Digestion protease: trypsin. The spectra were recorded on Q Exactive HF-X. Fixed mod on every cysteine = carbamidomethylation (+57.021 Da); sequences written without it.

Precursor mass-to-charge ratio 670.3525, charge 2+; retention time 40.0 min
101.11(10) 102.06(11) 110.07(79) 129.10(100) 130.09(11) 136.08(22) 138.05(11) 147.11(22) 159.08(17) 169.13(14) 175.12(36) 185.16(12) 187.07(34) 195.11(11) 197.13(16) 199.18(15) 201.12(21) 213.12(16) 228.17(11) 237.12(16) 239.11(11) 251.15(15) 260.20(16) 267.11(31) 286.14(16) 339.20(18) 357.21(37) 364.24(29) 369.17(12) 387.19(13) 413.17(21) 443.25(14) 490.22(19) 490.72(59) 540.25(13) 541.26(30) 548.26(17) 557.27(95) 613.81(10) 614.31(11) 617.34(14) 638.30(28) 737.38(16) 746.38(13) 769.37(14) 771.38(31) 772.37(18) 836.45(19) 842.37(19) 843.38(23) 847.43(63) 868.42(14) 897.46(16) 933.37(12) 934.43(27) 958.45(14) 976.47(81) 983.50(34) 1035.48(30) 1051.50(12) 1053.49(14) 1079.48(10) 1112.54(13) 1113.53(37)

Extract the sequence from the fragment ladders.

Precursor (2+) at m/z 670.3525: neutral mass 1338.690 Da.

y ladder as read from the C-terminus, with water plus a proton (19.018) as the base:
y1 175.12: +156.10 = R
y(n) 617.34: +442.22 = a gap, not read here
y(n) 746.38: +129.04 = E
y(n) 847.43: +101.05 = T
y(n) 976.47: +129.04 = E
y(n) 1113.53: +137.06 = H
From: last y ion; to: whole peptide (MH+); difference: 226.17 = tentatively L/I + L/I

Result: <226.17>HETE<442.22>R, incomplete where a mass is shown.

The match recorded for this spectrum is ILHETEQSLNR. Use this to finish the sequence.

Gap 226.17 -> IL (226.168)
Gap 442.22 -> QSLN (442.218)
Calculated mass 1338.689 Da; observed 1338.690 Da.

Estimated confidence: near certain
Ions assigned: 102.06 E immonium; 110.07 H immonium; 175.12 y1; 199.18 a2; 364.24 b3; 548.26 y9-H2O^2+; 557.27 y9^2+; 613.81 y10^2+; 614.31 y10^2+ isotope; 617.34 y5; 746.38 y6; 847.43 y7; 958.45 y8-H2O; 976.47 y8; 1113.53 y9